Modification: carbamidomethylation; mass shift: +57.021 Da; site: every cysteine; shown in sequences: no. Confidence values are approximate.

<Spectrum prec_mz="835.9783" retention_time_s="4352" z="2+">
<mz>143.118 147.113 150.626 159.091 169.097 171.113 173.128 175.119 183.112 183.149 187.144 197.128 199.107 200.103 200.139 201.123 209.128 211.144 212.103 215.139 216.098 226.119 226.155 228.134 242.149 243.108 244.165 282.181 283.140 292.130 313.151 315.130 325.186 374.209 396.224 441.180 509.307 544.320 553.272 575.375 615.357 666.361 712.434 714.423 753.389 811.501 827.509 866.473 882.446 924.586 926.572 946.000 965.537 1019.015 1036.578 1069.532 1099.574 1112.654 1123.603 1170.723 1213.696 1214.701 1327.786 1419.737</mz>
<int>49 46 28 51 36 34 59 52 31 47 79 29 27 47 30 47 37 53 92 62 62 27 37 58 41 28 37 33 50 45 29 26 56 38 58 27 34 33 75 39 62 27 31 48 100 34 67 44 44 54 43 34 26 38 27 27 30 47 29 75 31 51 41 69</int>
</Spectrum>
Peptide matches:
- AQDSVFVIVAVAINPK (very likely)
Chemical formula: C77H127N19O22; Precursor mass error: +1.0 ppm; Share of listed intensity explained: 14%; Backbone bonds with an ion: 8 of 15; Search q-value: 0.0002; Measured neutral mass: 1669.942 Da; Order not fixed by the main ion series: A1-Q2, S4-V5, F6-V7, A10-N14
Ions assigned: 147.113: y1, 200.103: b2, 226.155: y2-H2O, 244.165: y2, 315.130: b3, 712.434: y7, 811.501: y8, 924.586: y9, 1170.723: y11

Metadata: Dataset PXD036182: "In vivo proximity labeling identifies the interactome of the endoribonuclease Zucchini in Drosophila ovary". Taxonomy: Drosophila melanogaster. Conditions of this sample: material: ovary; genotype: transgenic Zucchini-TurboID; treatment: bait: Zucchini-TurboID; extract: streptavidin-enriched biotinylated peptides. Digestion of the proteins employed trypsin. Fragmentation was carried out by HCD, with Orbitrap Eclipse as the instrument.